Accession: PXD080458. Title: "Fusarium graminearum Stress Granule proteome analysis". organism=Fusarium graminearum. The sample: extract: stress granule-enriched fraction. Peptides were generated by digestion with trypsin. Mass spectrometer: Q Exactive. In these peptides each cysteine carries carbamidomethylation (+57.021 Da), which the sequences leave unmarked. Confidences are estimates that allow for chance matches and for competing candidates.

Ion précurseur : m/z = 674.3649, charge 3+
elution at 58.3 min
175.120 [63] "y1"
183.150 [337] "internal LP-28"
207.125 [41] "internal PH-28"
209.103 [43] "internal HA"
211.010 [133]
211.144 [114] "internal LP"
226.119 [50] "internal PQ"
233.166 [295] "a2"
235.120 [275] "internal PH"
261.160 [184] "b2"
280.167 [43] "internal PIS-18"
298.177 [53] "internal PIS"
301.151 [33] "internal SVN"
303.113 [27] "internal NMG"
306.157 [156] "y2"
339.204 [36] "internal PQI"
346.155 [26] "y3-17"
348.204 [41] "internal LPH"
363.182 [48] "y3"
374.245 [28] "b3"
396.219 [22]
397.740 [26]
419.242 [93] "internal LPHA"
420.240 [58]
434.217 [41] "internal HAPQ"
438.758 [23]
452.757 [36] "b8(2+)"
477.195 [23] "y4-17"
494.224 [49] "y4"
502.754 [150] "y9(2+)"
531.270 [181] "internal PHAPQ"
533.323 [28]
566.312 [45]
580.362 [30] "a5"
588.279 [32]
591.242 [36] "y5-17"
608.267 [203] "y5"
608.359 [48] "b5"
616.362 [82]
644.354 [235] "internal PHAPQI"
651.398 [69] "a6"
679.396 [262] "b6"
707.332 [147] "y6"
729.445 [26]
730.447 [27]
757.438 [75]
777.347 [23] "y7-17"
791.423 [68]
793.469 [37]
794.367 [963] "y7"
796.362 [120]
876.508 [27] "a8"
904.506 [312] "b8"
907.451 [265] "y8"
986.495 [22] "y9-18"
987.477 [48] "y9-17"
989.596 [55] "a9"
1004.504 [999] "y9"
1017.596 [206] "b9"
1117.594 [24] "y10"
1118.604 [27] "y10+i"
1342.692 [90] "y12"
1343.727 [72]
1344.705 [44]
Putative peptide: FILPHAPQIPISVNMGMR
Posterior probability: 0.99
Runners-up: nothing close
Calculated mass: 2020.0750 Da | Precursor error: -1.1 ppm | Source protein: Acyl-protein thioesterase 1 (FGRAMPH1_01T20223, Q4I8Q4) | Location: 52-69 | Protein's organism: Gibberella zeae | Precursor neutral mass: 2020.073 Da